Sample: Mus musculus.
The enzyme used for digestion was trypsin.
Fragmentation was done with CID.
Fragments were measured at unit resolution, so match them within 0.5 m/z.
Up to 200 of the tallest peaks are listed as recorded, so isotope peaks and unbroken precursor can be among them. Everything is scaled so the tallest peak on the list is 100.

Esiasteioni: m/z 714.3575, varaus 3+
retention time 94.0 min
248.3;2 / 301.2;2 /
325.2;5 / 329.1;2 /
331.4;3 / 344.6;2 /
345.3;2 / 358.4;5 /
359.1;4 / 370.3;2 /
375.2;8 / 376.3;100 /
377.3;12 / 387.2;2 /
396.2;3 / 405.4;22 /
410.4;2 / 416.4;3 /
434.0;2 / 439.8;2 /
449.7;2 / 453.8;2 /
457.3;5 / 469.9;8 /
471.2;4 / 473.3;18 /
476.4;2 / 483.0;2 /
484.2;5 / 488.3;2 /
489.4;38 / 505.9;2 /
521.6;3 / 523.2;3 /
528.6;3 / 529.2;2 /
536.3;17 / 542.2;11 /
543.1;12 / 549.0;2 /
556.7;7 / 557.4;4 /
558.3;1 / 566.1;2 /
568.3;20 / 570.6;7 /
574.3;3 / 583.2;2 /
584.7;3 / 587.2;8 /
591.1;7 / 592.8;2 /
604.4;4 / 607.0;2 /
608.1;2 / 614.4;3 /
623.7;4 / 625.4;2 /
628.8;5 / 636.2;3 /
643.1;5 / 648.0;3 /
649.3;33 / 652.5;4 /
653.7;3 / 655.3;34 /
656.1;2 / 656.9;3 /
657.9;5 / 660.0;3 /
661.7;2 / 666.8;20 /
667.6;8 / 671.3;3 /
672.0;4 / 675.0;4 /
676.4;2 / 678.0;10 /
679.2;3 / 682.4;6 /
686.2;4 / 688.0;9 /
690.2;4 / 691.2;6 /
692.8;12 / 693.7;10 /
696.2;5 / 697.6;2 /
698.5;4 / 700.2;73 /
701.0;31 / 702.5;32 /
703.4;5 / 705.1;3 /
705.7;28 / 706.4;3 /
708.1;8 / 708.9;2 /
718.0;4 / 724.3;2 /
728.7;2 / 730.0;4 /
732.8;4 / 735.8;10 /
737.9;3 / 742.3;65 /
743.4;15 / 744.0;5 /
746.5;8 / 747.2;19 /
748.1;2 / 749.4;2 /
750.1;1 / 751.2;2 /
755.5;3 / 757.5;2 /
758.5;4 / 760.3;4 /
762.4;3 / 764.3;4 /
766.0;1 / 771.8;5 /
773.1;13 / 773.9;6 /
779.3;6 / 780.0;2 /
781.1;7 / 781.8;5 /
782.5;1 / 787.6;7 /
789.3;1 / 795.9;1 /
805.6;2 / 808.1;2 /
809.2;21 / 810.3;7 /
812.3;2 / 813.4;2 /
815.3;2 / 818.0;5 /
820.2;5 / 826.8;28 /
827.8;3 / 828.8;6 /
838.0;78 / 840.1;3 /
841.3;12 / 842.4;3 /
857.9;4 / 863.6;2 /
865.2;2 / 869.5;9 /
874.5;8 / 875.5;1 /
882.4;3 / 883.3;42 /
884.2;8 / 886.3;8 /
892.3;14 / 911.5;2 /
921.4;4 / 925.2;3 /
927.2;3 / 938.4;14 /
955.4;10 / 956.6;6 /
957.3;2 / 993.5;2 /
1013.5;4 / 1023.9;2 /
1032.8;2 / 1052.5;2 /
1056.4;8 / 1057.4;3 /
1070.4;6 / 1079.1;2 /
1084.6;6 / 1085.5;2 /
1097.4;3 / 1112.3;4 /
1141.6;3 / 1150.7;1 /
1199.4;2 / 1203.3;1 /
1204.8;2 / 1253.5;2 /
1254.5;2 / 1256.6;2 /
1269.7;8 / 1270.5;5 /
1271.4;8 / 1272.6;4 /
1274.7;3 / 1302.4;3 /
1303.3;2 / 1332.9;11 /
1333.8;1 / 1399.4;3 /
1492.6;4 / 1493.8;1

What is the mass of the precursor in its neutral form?
Multiplying (m/z − 1.00728) by 3 gives a neutral mass of 2140.051 Da.

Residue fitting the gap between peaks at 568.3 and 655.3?
Between the peaks lies a gap of 87.0, matching serine (S), for which the residue mass is 87.0.

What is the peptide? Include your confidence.
[+229.1629]-AGPLSSPGC[+57.0215]FEC[+57.0215]C[+57.0215]IK[+229.1629] (confidence 0.99)

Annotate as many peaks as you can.
b1 301.2
y1 376.3
y1 isotope 377.3
y4++ 405.4
y2 489.4
y6++ 543.1
b4 568.3
y3 649.3
b5 655.3
b5 isotope 656.1
b11++ 666.8
y9++ 700.2
b6 742.3
b6 isotope 743.4
b12++ 747.2
y4 809.2
y4 isotope 810.3
b13++ 826.8
b14++ 883.3
y13++ 892.3
y5 938.4
y8 1302.4
y8 isotope 1303.3
b12 1492.6
b12 isotope 1493.8

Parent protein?
Neuronal membrane glycoprotein M6-b (Gpm6b, P35803), residues 54 to 68.

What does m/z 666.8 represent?
m/z 666.8 is assigned as b11++, that is, the first 11 residues (AGPLSSPGCFE), charge 2+.

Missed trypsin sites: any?
None present.

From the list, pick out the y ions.
y1, y2, y3, y4, y5, y6, y8, y9 and y13.